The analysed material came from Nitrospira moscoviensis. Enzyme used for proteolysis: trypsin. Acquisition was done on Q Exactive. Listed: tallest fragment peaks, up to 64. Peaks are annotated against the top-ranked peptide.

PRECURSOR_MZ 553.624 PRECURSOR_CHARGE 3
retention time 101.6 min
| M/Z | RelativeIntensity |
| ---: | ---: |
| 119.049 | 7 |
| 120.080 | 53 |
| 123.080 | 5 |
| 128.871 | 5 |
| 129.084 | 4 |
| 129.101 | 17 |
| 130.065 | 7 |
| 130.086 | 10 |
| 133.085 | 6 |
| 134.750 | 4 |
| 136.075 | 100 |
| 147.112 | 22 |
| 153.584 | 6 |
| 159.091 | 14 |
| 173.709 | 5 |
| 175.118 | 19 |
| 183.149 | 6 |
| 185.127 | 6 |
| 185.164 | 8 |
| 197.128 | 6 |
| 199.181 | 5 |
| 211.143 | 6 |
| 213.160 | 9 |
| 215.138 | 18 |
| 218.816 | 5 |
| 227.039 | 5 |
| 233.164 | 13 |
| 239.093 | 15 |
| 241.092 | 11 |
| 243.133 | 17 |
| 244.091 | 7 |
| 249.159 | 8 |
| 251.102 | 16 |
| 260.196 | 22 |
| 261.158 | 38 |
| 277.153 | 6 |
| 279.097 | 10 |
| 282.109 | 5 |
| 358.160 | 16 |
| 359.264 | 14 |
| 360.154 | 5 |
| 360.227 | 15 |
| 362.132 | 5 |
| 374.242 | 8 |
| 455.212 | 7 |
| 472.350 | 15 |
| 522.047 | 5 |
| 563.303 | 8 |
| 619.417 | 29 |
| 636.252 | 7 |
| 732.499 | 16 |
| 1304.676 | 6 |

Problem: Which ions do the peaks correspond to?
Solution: 147.112 y(1); 260.196 y(2); 359.264 y(3); 472.350 y(4); 619.417 y(5); 732.499 y(6); 243.133 b(2); 358.160 b(3); 636.252 b(5); 129.101 y(1)-H2O; 130.086 y(1)-NH3; 215.138 a(2); 185.164 int LV-CO; 213.160 int LV; 233.164 int LF-CO; 244.091 int DQ; 249.159 int YL-CO; 251.102 int DY-CO; 261.158 int LF; 277.153 int YL; 279.097 int DY; 360.227 int FLV; 374.242 int LFL; 120.080 immonium F; 136.075 immonium Y

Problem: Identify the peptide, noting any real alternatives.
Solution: LEDYDQYLFLVLK, confident

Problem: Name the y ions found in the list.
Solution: y1, y2, y3, y4, y5 and y6.

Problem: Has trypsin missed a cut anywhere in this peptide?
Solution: Zero.

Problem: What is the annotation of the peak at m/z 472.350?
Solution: m/z 472.350 corresponds to y(4), i.e. the last 4 residues (LVLK), charge 1+.